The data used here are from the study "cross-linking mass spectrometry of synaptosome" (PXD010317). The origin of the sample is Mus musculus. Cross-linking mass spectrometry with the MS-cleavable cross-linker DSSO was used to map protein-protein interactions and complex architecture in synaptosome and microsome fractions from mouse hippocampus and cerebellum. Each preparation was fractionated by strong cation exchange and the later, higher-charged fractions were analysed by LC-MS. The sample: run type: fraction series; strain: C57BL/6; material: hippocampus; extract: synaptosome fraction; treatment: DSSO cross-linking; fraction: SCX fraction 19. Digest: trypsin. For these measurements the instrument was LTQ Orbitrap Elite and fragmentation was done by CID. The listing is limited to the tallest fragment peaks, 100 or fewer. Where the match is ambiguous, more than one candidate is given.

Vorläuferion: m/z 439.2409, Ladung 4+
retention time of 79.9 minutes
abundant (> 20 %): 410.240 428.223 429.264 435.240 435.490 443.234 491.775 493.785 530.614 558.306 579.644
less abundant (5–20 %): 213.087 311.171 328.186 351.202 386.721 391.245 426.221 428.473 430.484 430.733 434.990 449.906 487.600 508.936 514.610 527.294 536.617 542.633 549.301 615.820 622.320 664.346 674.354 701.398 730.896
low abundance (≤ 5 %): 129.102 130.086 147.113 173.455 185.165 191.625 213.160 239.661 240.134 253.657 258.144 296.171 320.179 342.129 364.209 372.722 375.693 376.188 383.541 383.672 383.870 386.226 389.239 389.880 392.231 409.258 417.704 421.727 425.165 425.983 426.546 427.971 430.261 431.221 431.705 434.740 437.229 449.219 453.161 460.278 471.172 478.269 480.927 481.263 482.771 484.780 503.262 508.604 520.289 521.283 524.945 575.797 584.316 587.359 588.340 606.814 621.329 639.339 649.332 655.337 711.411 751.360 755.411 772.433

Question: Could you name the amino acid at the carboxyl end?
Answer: K, that is, lysine.

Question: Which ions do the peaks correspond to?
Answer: [(129.102, "y1-H2O+"), (130.086, "y1-NH3+"), (147.113, "y1+"), (253.657, "b5-H2O++"), (258.144, "y2-H2O+"), (296.171, "b3-H2O+"), (311.171, "b6-H2O++"), (320.179, "b6++"), (342.129, "internal-PDE"), (364.209, "y6-NH3++"), (372.722, "y6++"), (375.693, "b7-H2O++"), (376.188, "b7-NH3++"), (389.239, "y3+"), (409.258, "b4-H2O+"), (410.240, "b4-NH3+"), (429.264, "y7++"), (434.740, "p-H2O++++"), (434.990, "p-NH3++++"), (443.234, "y11+++"), (449.219, "b8++"), (460.278, "y4+"), (471.172, "internal-PDEE"), (480.927, "y12+++"), (481.263, "y12+++ isotope"), (484.780, "y8-H2O++"), (493.785, "y8++"), (527.294, "internal-ELRQ"), (536.617, "b14+++"), (542.633, "y14+++"), (549.301, "y9-H2O++"), (558.306, "y9++"), (588.340, "y5+"), (606.814, "y10-H2O++"), (615.820, "y10++"), (621.329, "b6-H2O+"), (622.320, "b6-NH3+"), (655.337, "y11-H2O++"), (664.346, "y11++"), (674.354, "b12-H2O++"), (730.896, "b13-H2O++"), (751.360, "b7-NH3+")]

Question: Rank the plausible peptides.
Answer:
1. QGKIPDEELRQALEK | 99%